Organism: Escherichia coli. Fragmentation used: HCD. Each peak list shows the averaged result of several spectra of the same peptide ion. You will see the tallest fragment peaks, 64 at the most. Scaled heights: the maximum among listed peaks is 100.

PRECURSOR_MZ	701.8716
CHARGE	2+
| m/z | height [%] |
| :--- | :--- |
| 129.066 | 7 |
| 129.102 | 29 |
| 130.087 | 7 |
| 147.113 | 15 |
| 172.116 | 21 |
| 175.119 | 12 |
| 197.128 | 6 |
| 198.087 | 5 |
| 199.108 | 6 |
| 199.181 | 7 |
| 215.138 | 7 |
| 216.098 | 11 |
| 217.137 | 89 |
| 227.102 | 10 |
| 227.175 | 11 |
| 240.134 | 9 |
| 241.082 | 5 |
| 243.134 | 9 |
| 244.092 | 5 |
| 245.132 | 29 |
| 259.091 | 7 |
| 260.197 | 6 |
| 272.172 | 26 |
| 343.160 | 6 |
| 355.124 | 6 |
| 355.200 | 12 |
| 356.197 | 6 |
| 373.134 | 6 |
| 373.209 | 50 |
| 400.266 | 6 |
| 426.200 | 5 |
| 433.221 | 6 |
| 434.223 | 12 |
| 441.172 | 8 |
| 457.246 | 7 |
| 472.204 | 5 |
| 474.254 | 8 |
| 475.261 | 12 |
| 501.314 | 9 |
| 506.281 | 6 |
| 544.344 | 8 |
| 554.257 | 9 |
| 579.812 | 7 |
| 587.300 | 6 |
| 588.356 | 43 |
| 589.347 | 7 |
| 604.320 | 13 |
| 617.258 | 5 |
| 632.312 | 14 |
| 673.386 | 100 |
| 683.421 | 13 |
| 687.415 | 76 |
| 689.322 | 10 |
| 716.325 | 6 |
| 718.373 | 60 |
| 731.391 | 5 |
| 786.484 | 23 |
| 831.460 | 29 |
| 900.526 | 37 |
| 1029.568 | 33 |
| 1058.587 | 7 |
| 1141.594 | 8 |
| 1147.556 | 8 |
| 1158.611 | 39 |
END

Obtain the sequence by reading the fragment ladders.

The neutral mass of the precursor (m/z 701.8716, 2+) is 1401.729 Da.

y ladder, starting at 19.018 for water plus a proton, read from the C-terminus:
y1 175.119: +156.101 = R
y2 272.172: +97.053 = P
y3 400.266: +128.094 = K
y4 501.314: +101.048 = T
y6 687.415: +186.101 = possibly S + V
y7 786.484: +99.069 = V
y8 900.526: +114.042 = N
y9 1029.568: +129.042 = E
y10 1158.611: +129.043 = E
From the last y ion up to MH+: 244.12 = possibly F + P, or L/I + M

Beginning at a proton (1.007), read the b ions from the N-terminus:
b2 245.132: +244.125 = possibly F + P, or L/I + M
b ion 617.258: +372.126 = an unresolved gap
b ion 716.325: +99.067 = V

Combined: [244.125]EENV[186.101]TKPR. These steps give only the mass of each gap.

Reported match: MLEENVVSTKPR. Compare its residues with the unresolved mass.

244.125: ML, 244.125 by calculation
186.101: VS, 186.100 by calculation
Whole peptide: calculated 1401.729 Da, measured 1401.729.

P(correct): 0.99
Assignments:
217.137  a2
687.415  y6
1158.611  y10
900.526  y8
1029.568  y9
245.132  b2
272.172  y2
786.484  y7
175.119  y1
216.098  int(EN-28)
501.314  y4
243.134  int(LE)
1141.594  y10-17
579.812  y10^2+
259.091  int(EE)
215.138  int(LE-28)
506.281  y9-18^2+
400.266  y3
355.124  int(EEN-18)
343.160  int(ENV)
716.325  b6
373.134  int(EEN)
244.092  int(EN)
241.082  int(EE-18)
617.258  b5
472.204  int(EENV)